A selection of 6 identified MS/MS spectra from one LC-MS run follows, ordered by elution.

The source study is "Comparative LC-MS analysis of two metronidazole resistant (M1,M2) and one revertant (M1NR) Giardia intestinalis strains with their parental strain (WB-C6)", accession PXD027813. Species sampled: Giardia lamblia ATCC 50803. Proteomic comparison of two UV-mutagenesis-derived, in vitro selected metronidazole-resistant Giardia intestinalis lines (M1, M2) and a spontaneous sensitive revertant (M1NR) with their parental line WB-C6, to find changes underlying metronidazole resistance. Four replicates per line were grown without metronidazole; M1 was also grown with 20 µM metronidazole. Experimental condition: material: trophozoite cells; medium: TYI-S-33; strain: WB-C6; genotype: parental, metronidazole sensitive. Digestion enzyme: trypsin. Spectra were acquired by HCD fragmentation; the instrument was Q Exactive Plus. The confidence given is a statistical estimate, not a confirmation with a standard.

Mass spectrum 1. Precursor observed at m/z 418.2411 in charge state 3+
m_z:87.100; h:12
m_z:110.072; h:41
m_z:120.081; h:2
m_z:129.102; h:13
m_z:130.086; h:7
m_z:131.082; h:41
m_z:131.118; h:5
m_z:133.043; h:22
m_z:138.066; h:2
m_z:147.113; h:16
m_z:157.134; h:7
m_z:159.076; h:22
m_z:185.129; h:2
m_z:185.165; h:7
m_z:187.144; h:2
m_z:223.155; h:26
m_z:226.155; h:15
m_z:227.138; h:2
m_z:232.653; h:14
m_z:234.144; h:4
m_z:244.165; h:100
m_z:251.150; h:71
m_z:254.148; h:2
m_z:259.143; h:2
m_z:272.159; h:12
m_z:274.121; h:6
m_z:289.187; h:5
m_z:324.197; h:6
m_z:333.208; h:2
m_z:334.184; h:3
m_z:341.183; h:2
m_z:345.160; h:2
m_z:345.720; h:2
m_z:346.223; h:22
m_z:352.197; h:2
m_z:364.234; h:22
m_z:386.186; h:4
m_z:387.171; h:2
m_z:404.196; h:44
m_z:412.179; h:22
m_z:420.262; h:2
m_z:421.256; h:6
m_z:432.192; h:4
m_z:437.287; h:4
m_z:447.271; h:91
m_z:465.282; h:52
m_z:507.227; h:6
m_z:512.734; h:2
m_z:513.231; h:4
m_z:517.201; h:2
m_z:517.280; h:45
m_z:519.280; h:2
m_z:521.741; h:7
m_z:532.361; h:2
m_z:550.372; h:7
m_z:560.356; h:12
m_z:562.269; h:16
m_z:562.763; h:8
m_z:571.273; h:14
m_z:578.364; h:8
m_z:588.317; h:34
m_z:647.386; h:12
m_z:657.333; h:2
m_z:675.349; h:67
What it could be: {"HLLTISALC[+57.0215]PK": 0.99}
Modified residues: carbamidomethylation on C9
Mass error: +0.4 ppm
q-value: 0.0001
Protein match: ornithine carbamoyltransferase (GL50803_0010311, E2RTT6)
Interpreted peaks:
| m/z | ion |
|---|---|
| 244.165 | y2 |
| 447.271 | b4-H2O |
| 251.150 | b2 |
| 675.349 | y6 |
| 465.282 | b4 |
| 517.280 | y4 |
| 404.196 | y3 |
| 110.072 | immonium H |
| 131.082 | int. SA-CO |
| 588.317 | y5 |
| 223.155 | a2 |
| 364.234 | b3 |
| 159.076 | int. SA |
| 133.043 | immonium C(cam) |
| 346.223 | b3-H2O |
| 147.113 | y1 |
| 226.155 | y2-H2O |
| 129.102 | y1-H2O |
| 560.356 | b5-H2O |
| 647.386 | b6-H2O |
| 272.159 | int. ISA |
| 578.364 | b5 |
| 550.372 | a5 |
| 157.134 | int. AL-CO |
| 130.086 | y1-NH3 |
| 324.197 | b6-H2O 2+ |
| 274.121 | int. LC[+57.0215] |
| 437.287 | a4 |
| 386.186 | y3-H2O |
| 432.192 | int. SALC[+57.0215] |
| 185.129 | int. AL |
| 259.143 | y4 2+ |
| 227.138 | y2-NH3 |
| 387.171 | y3-NH3 |
| 657.333 | y6-H2O |
| 345.160 | int. ALC[+57.0215] |
| 254.148 | int. ISA-H2O |

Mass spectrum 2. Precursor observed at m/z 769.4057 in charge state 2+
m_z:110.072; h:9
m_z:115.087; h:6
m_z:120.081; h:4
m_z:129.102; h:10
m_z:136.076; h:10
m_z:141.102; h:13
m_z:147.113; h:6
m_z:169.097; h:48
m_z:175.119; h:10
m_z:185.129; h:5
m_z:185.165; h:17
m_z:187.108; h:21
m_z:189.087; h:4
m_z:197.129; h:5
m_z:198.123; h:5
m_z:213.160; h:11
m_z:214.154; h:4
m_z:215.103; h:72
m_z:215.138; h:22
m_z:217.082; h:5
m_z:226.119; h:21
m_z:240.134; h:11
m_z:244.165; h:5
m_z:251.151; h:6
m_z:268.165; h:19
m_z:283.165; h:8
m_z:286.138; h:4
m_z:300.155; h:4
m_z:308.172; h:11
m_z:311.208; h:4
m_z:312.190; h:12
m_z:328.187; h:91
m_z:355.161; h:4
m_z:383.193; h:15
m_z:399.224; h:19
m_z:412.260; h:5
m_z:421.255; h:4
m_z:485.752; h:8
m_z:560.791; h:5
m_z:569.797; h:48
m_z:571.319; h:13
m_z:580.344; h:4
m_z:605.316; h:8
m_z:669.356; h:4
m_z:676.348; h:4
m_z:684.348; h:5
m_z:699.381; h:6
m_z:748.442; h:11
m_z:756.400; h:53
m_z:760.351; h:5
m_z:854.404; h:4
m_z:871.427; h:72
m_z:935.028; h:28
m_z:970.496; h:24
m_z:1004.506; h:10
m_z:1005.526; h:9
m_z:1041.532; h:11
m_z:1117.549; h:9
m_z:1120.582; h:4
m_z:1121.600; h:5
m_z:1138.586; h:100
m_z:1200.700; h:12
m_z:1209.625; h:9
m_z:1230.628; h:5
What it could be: {"VAHLLEQLDDASAR": 0.90}
Modified residues: none
Mass error: +4.7 ppm
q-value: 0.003
Protein match: Axoneme-associated protein GASP-180 (GL50803_0016745, A8BBT5)
Interpreted peaks:
| m/z | ion |
|---|---|
| 308.172 | b3 |
| 175.119 | y1 |
| 1117.549 | y10 |
| 110.072 | immonium H |
| 1230.628 | y11 |
| 684.348 | y12 2+ |
| 421.255 | b4 |

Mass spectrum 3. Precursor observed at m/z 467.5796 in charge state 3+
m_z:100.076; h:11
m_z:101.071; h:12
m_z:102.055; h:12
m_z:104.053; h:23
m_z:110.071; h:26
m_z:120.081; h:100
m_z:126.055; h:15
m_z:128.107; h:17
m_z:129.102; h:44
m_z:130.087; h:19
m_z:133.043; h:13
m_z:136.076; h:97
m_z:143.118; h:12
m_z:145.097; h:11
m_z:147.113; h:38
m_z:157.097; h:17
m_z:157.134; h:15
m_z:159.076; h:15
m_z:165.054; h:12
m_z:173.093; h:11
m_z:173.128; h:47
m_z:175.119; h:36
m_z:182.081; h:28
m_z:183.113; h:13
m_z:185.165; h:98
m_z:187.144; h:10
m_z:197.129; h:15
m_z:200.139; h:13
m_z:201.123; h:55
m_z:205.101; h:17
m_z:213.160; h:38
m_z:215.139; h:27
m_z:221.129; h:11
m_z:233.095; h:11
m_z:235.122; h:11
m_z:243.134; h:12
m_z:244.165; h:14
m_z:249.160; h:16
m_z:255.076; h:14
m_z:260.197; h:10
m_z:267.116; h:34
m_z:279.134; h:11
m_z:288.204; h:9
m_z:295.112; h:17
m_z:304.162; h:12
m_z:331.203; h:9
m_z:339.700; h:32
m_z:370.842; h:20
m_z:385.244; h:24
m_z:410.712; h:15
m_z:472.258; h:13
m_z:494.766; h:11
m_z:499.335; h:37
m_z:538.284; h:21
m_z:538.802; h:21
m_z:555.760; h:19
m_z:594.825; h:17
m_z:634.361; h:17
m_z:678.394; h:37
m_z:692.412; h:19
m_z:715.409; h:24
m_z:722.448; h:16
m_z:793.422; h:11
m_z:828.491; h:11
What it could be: {"VTMYLDPHLSPK": 0.99}
Modified residues: none
Mass error: -0.0 ppm
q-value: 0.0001
Protein match: Outer-arm dynein gamma (GL50803_0016804A, A0A644F2W2)
Interpreted peaks:
| m/z | ion |
|---|---|
| 136.076 | immonium Y |
| 201.123 | b2 |
| 173.128 | a2 |
| 129.102 | y1-H2O |
| 147.113 | y1 |
| 678.394 | y6 |
| 339.700 | y6 2+ |
| 110.071 | immonium H |
| 104.053 | immonium M |
| 130.087 | y1-NH3 |
| 157.097 | y3-H2O 2+ |
| 244.165 | y2 |
| 183.113 | b2-H2O |
| 793.422 | y7 |

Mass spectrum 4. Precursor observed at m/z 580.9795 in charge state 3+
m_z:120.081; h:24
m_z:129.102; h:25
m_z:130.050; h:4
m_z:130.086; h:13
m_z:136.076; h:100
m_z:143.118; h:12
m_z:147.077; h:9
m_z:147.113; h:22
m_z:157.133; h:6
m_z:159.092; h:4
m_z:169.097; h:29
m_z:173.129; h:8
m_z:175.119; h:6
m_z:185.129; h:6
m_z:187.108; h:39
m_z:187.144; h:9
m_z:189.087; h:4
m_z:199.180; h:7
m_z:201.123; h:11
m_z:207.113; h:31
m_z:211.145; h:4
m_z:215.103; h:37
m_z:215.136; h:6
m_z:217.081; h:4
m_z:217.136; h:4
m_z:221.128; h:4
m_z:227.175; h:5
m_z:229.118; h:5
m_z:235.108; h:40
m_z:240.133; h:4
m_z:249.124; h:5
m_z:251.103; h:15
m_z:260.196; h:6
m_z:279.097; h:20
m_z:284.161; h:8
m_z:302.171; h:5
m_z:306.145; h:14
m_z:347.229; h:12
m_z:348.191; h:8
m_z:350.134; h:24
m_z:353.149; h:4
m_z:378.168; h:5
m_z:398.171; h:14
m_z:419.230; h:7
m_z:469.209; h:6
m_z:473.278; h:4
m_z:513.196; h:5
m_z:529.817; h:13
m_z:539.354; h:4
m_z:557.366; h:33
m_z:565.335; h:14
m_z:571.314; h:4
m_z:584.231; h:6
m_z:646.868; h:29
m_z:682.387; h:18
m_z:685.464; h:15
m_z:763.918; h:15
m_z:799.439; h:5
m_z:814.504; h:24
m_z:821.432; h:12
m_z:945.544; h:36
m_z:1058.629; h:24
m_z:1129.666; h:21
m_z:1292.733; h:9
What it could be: {"VDYAYALMEKPISIK": 0.99}
Modified residues: none
Mass error: -0.1 ppm
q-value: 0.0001
Protein match: Ribosomal protein L3 (GL50803_0016525, A8BRZ3)
Interpreted peaks:
| m/z | ion |
|---|---|
| 136.076 | immonium Y |
| 235.108 | int. YA |
| 187.108 | a2 |
| 215.103 | b2 |
| 945.544 | y8 |
| 557.366 | y5 |
| 207.113 | int. YA-CO |
| 646.868 | y11 2+ |
| 129.102 | y1-H2O |
| 350.134 | int. DYA |
| 1058.629 | y9 |
| 814.504 | y7 |
| 147.113 | y1 |
| 1129.666 | y10 |
| 279.097 | int. DY |
| 682.387 | y12 2+ |
| 763.918 | y13 2+ |
| 685.464 | y6 |
| 251.103 | int. DY-CO |
| 306.145 | int. AYA |
| 565.335 | y10 2+ |
| 398.171 | int. YAY |
| 529.817 | y9 2+ |
| 130.086 | y1-NH3 |
| 821.432 | y14 2+ |
| 347.229 | y3 |
| 201.123 | int. IS |
| 1292.733 | y11 |
| 173.129 | int. IS-CO |
| 348.191 | int. YAL |
| 419.230 | int. AYAL |
| 185.129 | int. AL |
| 260.196 | y2 |
| 157.133 | int. AL-CO |
| 469.209 | int. YAYA |
| 378.168 | b3 |
| 513.196 | int. DYAY |
| 473.278 | y8 2+ |
| 211.145 | int. PI |
| 539.354 | y5-H2O |

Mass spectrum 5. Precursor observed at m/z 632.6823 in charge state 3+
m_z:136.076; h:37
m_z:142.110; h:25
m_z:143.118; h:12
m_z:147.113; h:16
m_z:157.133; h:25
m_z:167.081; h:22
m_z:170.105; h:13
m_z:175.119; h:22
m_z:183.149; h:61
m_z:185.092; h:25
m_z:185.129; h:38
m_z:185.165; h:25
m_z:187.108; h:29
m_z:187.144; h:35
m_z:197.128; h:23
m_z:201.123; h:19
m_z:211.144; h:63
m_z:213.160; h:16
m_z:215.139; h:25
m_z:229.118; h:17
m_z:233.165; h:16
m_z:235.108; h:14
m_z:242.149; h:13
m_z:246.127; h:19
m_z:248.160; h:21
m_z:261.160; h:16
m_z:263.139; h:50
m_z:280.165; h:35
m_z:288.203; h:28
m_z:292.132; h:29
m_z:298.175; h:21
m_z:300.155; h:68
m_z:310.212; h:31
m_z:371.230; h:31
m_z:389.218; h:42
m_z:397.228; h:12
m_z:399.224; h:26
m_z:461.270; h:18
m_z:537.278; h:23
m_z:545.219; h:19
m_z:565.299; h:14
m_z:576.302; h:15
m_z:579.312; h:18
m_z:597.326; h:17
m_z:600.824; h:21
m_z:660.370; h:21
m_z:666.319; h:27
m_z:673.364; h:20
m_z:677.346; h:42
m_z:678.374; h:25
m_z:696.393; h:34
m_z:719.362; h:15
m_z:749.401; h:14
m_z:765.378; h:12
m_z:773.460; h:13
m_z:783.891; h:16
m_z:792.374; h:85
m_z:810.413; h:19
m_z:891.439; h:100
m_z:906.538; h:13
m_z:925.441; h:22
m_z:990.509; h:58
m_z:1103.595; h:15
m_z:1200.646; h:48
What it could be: {"IADVPSIPLVVDTDNVTK": 0.99}
Modified residues: none
Mass error: -0.0 ppm
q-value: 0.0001
Protein match: Large ribosomal subunit protein uL4 (GL50803_0017547, A8B7H8)
Interpreted peaks:
| m/z | ion |
|---|---|
| 891.439 | y8 |
| 792.374 | y7 |
| 300.155 | b3 |
| 990.509 | y9 |
| 1200.646 | y11 |
| 677.346 | y6 |
| 185.129 | b2 |
| 280.165 | int. PSI-H2O |
| 696.393 | b7 |
| 371.230 | a4 |
| 310.212 | int. PLV |
| 399.224 | b4 |
| 157.133 | a2 |
| 600.824 | y11 2+ |
| 248.160 | y2 |
| 298.175 | int. PSI |
| 461.270 | y4 |
| 147.113 | y1 |
| 1103.595 | y10 |
| 576.302 | y5 |
| 565.299 | b6-H2O |

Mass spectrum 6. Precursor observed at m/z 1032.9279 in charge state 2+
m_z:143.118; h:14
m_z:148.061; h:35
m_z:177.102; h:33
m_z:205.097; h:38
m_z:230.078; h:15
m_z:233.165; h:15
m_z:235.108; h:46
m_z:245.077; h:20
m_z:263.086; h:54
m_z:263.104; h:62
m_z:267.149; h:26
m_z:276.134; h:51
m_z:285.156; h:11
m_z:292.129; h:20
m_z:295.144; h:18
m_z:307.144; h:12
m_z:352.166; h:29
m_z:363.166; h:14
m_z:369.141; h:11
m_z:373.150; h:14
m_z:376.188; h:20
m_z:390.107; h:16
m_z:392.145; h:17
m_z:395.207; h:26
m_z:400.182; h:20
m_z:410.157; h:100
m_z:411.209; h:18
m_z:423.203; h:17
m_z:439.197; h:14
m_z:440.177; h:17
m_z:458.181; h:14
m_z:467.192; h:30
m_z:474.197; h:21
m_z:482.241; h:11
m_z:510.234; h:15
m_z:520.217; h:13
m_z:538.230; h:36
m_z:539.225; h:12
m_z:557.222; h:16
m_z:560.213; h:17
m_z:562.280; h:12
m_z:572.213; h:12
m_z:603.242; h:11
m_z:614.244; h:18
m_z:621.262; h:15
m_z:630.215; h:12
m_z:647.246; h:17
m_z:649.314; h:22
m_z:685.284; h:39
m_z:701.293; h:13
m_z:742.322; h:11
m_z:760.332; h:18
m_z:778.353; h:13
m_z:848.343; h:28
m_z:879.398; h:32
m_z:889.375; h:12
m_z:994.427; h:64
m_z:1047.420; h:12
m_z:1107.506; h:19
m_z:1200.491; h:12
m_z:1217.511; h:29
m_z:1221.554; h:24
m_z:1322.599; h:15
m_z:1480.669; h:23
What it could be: {"GINDC[+57.0215]SIEEQAYAGFFDE": 0.99}
Modified residues: carbamidomethylation on C5
Mass error: -0.3 ppm
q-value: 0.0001
Interpreted peaks:
| m/z | ion |
|---|---|
| 410.157 | y3 |
| 263.086 | y2 |
| 276.134 | int. AGF |
| 685.284 | y6 |
| 148.061 | y1 |
| 467.192 | int. GFFD |
| 352.166 | int. GFF |
| 1217.511 | b11 |
| 848.343 | y7 |
| 267.149 | b3-H2O |
| 292.129 | int. YAG |
| 245.077 | y2-H2O |
| 400.182 | b4 |
| 760.332 | b7 |
| 614.244 | y5 |
| 423.203 | int. AGFF |
| 647.246 | b6 |
| 560.213 | b5 |
| 392.145 | y3-H2O |
| 390.107 | int. NDC[+57.0215] |
| 557.222 | y4 |
| 363.166 | int. QAY |
| 439.197 | int. YAGF |
| 143.118 | a2 |
| 1200.491 | b11-NH3 |
| 630.215 | b6-NH3 |
| 889.375 | b8 |
| 742.322 | b7-H2O |
| 285.156 | b3 |